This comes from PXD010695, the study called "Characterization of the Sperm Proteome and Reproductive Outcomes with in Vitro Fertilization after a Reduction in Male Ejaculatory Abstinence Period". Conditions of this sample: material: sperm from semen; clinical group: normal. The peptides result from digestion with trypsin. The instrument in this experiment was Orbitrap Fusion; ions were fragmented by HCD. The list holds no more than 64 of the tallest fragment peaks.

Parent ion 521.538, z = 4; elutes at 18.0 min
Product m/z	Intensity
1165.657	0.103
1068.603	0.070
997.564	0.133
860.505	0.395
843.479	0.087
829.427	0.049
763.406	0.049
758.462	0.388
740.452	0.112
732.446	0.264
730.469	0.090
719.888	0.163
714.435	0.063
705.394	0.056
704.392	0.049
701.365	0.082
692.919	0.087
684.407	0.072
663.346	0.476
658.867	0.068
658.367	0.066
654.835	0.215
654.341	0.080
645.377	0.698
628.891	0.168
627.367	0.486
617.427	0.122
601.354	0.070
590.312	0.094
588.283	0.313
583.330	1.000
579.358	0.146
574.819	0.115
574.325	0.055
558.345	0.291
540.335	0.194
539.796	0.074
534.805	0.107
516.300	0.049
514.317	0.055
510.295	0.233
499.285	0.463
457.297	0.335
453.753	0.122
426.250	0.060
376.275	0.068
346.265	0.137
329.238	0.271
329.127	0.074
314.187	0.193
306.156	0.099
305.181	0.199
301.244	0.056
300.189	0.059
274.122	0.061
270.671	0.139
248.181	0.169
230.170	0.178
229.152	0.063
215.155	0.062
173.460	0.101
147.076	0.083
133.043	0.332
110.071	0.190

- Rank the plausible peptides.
  (+229.16)-VQTSLC(+57.02)PAHQDK(+229.16)LQ
Probability correct: 0.99

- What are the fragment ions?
  - Imm-H, 110.071
- Imm-C(cam), 133.043
- y1, 147.076
- intact tag, 230.170
- internal-LC(+57.02), 274.122
- a1, 301.244
- internal-PAH, 306.156
- internal-C(+57.02)PA, 329.127
- b1, 329.238
- b2, 457.297
- y6^2+, 499.285
- y7^2+, 534.805
- b3-H2O, 540.335
- b3, 558.345
- y8-H2O^2+, 574.325
- y8-NH3^2+, 574.819
- y8^2+, 583.330
- internal-QDK(+229.16), 601.354
- b4-H2O, 627.367
- b4, 645.377
- y9-H2O^2+, 654.341
- y9-NH3^2+, 654.835
- y9^2+, 663.346
- y4-H2O, 714.435
- y10^2+, 719.888
- a5, 730.469
- y4, 732.446
- b5-H2O, 740.452
- b5, 758.462
- y11^2+, 763.406
- y5-NH3, 843.479
- y5, 860.505
- y6, 997.564
- y7, 1068.603
- y8, 1165.657

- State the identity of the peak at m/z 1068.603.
  The peak at m/z 1068.603 is the ion y7, which here means the last 7 residues (AHQDKLQ), charge 1+.

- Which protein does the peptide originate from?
  Semenogelin-1 (SEMG1, P04279), residues 234 to 247.

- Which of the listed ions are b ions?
  b1, b2, b3, b4 and b5.